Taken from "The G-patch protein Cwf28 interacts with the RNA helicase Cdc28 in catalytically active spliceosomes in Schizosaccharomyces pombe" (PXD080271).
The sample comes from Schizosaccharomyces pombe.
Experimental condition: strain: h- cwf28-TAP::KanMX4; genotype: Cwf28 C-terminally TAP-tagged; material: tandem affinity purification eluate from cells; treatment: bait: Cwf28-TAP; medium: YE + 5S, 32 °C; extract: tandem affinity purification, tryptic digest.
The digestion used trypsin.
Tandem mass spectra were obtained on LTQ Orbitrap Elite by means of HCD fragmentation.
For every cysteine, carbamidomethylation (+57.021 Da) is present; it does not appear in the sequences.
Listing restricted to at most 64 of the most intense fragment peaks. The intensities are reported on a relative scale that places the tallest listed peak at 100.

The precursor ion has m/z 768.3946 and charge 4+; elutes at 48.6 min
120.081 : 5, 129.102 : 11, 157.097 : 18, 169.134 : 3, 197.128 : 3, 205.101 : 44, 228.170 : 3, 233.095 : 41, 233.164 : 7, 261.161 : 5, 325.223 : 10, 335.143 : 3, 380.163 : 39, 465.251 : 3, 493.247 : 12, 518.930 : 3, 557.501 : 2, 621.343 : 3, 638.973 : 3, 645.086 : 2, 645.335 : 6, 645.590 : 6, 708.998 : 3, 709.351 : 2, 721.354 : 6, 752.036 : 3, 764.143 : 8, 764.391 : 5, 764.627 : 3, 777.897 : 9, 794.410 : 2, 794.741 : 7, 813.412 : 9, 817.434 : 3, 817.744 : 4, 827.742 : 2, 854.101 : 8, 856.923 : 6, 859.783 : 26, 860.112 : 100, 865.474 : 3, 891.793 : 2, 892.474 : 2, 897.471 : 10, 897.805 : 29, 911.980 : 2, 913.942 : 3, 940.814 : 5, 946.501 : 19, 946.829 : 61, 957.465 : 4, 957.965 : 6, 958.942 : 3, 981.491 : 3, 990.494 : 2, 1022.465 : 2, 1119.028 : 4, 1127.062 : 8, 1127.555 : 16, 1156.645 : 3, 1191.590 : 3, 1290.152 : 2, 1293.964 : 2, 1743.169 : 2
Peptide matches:
  TMFLPVKPLESN(+0.98)SALNSQNEHTEVQKK, 0.90
Molecular formula: C133H216N36O45S; Mass error: +1.7 ppm; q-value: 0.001; From protein: Pre-mRNA-splicing factor cwf28 (cwf28, O43031); Position in protein: 248-274; Taxon: Schizosaccharomyces pombe; Observed mass: 3069.549 Da
Fragment assignments: F immonium at 120.081, y1-H2O at 129.102, int(PV-CO) at 169.134, int(PV) at 197.128, a2 at 205.101, int(VK) at 228.170, b2 at 233.095, int(FL-CO) at 233.164, int(FL) at 261.161, int(PVK) at 325.223, b3 at 380.163, a4 at 465.251, b4 at 493.247, y13 3+ at 518.930, y17 3+ at 638.973, y12 2+ at 721.354, y20 3+ at 752.036, precursor-NH3 4+ at 764.143, precursor-NH3 4+ isotope at 764.391, y13 2+ at 777.897, y21 3+ at 794.741, y14 2+ at 813.412, y22 3+ at 827.742, y15 2+ at 856.923, y23 3+ at 860.112, y24 3+ at 897.805, y25 3+ at 946.829, y17 2+ at 957.965, y8-NH3 at 981.491, y26 3+ at 990.494, y18 2+ at 1022.465, y20-NH3 2+ at 1119.028, y20 2+ at 1127.555, b10 at 1156.645, y21 2+ at 1191.590